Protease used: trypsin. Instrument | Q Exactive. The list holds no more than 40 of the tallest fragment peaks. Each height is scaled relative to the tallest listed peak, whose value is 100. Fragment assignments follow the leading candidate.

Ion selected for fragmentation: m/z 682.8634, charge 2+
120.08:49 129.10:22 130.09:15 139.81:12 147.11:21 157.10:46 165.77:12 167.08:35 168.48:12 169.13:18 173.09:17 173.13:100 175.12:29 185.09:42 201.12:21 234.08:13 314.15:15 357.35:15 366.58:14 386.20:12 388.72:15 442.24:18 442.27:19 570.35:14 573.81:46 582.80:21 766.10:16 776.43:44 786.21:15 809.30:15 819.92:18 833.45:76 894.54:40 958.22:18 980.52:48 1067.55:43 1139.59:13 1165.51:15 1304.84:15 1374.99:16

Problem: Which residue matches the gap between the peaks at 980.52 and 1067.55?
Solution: For a gap of 87.03, the match is serine (S), with residue mass 87.03.

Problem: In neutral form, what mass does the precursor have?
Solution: (m/z − 1.00728) × 2 = 1363.712 Da.

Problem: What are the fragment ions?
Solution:
147.11,y_1
776.43,y_6
388.72,y_6++
833.45,y_7
980.52,y_8
1067.55,y_9
582.80,y_10++
201.12,b_2
129.10,y_1-H2O
130.09,y_1-NH3
386.20,y_3-NH3
173.13,a_2
157.10,internal-PS-CO
167.08,internal-PS-H2O
185.09,internal-PS
120.08,F immonium

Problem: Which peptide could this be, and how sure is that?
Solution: SLPSFGPYLQQK (firm, 99%)

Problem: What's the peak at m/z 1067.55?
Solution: m/z 1067.55 = y_9; the last 9 residues (SFGPYLQQK), charge 1+.

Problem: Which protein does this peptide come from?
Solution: Dihydropyrimidine dehydrogenase [NADP(+)] (DPYD, A0A671UTQ1), residues 871 to 882.

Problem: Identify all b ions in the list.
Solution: b2.